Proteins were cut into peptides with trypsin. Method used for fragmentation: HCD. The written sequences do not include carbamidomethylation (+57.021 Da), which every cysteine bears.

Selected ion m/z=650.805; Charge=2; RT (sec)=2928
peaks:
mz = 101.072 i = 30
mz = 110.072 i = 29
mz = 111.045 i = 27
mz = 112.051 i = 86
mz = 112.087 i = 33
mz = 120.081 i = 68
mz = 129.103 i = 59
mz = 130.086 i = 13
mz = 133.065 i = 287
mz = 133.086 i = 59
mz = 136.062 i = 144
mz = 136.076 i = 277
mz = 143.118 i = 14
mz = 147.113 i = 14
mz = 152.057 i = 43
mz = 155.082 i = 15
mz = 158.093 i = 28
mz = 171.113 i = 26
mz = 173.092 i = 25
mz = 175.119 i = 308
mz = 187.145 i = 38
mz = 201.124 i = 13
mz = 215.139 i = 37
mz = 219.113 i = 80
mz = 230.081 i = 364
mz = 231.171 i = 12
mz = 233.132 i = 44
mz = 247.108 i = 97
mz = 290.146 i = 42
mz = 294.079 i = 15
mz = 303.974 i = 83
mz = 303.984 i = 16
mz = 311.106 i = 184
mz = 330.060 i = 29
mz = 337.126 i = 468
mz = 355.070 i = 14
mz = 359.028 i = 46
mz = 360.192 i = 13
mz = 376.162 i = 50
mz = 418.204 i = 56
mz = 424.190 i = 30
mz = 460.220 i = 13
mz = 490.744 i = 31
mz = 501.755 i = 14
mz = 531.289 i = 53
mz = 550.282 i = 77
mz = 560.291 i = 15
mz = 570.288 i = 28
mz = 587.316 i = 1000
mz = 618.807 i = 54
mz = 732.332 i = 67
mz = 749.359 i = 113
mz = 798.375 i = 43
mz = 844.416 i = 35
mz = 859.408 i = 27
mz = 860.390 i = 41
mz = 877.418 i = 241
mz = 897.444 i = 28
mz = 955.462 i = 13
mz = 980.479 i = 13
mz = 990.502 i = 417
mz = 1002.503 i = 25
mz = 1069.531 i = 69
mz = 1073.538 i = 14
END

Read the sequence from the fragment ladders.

The precursor ion (m/z 650.805, charge 2+) has a neutral mass of 1299.595 Da.

With water plus a proton (19.018) as the starting point, the y ladder from the C-terminus reads:
y1 175.119: +156.101 = R
y2 290.146: +115.027 = D
y3 418.204: +128.058 = Q
y4 531.289: +113.085 = L/I
y? 749.359: +218.070 = possibly A + M(+15.99), or M + S
y? 877.418: +128.059 = Q
y? 990.502: +113.084 = L/I
Going from the last y ion to the whole peptide (MH+): 310.10 = possibly M(+15.99) + Y

b series, N-terminal end first, starting from the mass of a proton (1.007):
b2 311.106: +310.099 = possibly M(+15.99) + Y
b3 424.190: +113.084 = L/I

Partial sequence: (310.099 Da)LQ(218.070 Da)LQDR. Each L may be isoleucine.

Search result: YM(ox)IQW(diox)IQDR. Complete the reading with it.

310.099 = YM(ox) (calculated 310.099)
218.070 = W(diox) (calculated 218.069)
Total: 1299.592 Da calculated, 1299.595 Da from the precursor.

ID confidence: strong, 90%
Peak assignments:
101.072 Imm-Q
112.087 Imm-R-NH3
136.076 Imm-Y
158.093 y1-NH3
175.119 y1
247.108 b2-CH4SO
290.146 y2
311.106 b2
360.192 b3-CH4SO
418.204 y3
424.190 b3
460.220 int. IQW(diox)
531.289 y4
618.807 precursor-CH4SO 2+
732.332 y5-NH3
749.359 y5
859.408 y6-H2O
860.390 y6-NH3
877.418 y6
990.502 y7
1073.538 y8-CH4SO